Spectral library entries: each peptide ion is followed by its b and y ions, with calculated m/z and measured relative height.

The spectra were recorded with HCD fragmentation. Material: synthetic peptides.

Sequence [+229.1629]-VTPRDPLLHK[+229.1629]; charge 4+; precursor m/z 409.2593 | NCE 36
257.171 51 y2++
313.713 7 y3++
329.239 13 b1
342.224 13 b4++
376.276 100 y1
399.737 79 b5++
418.781 6 y5++
430.286 17 b2
448.264 28 b6++
504.806 47 b7++
513.335 51 y2
561.348 24 b8++
626.419 9 y3
629.877 1 b9++
653.396 3 y9++
683.440 2 b4
798.467 2 b5
895.520 1 b6
1008.604 5 b7

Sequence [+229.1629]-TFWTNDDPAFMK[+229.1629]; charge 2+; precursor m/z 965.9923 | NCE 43
331.218 100 b1
376.276 63 y1
478.286 73 b2
507.316 39 y2
654.385 31 y3
664.366 25 b3
725.422 10 y4
765.413 10 b4
822.474 68 y5
879.456 6 b5
937.501 4 y6
994.483 12 b6
1052.528 2 y7
1109.510 18 b7
1267.619 1 y9
1277.600 2 b9

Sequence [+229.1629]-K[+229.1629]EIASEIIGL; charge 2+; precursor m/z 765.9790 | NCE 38
132.102 1 y1
189.123 3 y2
302.207 2 y3
494.316 11 b5++
558.837 100 b6++
587.428 2 b1
615.379 35 b7++
671.921 5 b8++
700.432 2 b9++
716.471 2 b2
829.555 1 b3
900.592 2 b4
987.624 1 b5
1116.667 8 b6
1229.751 3 b7

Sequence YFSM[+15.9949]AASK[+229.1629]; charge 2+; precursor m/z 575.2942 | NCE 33
311.139 21 b2
376.276 36 y1
376.712 10 y5++
398.171 14 b3
420.228 13 y6++
463.308 100 y2
493.763 2 y7++
534.345 92 y3
545.206 4 b4
605.382 93 y4
616.244 3 b5
752.417 12 y5
839.449 25 y6